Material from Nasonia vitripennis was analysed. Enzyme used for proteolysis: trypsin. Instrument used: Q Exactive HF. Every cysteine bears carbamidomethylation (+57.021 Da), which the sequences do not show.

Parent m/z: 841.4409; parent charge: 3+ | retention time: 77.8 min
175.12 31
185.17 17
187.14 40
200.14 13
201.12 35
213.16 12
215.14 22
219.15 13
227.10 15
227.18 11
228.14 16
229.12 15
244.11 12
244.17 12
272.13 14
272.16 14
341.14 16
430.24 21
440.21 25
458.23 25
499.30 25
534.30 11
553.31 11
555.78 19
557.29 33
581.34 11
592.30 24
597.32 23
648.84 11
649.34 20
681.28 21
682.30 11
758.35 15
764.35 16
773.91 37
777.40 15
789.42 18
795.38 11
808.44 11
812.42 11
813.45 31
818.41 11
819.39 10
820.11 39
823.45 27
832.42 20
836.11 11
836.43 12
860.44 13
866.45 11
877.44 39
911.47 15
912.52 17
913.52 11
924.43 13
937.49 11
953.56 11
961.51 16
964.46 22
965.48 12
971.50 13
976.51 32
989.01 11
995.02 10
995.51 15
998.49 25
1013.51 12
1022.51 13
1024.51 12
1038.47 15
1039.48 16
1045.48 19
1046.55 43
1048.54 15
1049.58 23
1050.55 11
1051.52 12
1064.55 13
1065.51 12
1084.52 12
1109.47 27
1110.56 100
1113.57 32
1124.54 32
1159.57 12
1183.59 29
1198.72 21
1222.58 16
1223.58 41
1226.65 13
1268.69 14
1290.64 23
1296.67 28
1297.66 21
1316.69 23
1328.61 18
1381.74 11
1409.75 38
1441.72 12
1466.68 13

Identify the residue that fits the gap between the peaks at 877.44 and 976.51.
The step is 99.07; valine (V) has residue mass 99.07 and matches it.

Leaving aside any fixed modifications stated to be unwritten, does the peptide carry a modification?
Yes, namely oxidation on M20.

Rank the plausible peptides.
VIRPDVACTNGIIHVIDDVM[Oxidation]LR - 90%

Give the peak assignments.
y7	877.44
prec-CH4SO+++	820.11
b13	1409.75
b14++	773.91
y9++	557.29
y9	1113.57
y8	976.51
y7-CH4SO	813.45
y1	175.12
b11	1183.59
b12	1296.67
b15++	823.45
b11++	592.30
y9-CH4SO	1049.58
y5	649.34
a2	185.17
y6	764.35
b9-NH3	995.51
b8	911.47
y10	1226.65
y17++	971.50
b2	213.16
y4	534.30
b5	581.34
b17++	937.49
b12++	648.84
b18++	995.02

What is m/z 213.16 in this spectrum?
The ion at m/z 213.16 is b2, corresponding to the first 2 residues (VI), charge 1+.

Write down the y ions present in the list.
y1, y4, y5, y6, y7, y8, y9, y10 and y17.